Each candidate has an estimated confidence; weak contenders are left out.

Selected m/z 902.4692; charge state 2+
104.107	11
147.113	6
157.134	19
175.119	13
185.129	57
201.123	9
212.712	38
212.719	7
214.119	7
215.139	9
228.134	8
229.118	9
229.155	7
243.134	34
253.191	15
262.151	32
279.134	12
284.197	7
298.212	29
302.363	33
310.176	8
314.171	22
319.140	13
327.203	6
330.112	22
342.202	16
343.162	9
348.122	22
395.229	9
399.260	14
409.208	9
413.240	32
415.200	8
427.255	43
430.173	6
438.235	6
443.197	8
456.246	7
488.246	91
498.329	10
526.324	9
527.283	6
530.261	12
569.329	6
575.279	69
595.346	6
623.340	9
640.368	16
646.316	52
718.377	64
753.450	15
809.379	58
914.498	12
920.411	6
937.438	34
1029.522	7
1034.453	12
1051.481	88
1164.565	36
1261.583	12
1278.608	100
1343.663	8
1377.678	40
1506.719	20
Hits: {"LAIEVNLNQYASPESR": "99%"}
PTMs: none
Theoretical neutral mass: 1802.9163 Da
Matched intensity: 74%
Backbone bonds with an ion: 13 of 15
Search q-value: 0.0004
Residues whose order the peaks leave open: L1-A2, P13-E14
Matched peaks:
- a2, 157.13
- y1, 175.12
- b2, 185.13
- int(EV-CO), 201.12
- int(VN), 214.12
- int(IE-CO), 215.14
- int(NL), 228.13
- int(EV), 229.12
- int(IE), 243.13
- y2, 262.15
- b3, 298.21
- int(AIE), 314.17
- int(VNL), 327.20
- int(IEV), 342.20
- int(EVN), 343.16
- a4, 399.26
- int(AIEV), 413.24
- b4, 427.26
- int(IEVN), 456.25
- y4, 488.25
- a5, 498.33
- b5, 526.32
- y5, 575.28
- b6-NH3, 623.34
- b6, 640.37
- y6, 646.32
- b7, 753.45
- y7, 809.38
- y8-NH3, 920.41
- y8, 937.44
- y9-NH3, 1034.45
- y9, 1051.48
- y10, 1164.57
- y11-NH3, 1261.58
- y11, 1278.61
- y12, 1377.68
- y13, 1506.72

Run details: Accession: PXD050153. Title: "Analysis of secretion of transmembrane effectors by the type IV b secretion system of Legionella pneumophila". Derived from Legionella pneumophila. The digesting enzyme was trypsin. Recorded with HCD fragmentation (instrument: Q Exactive).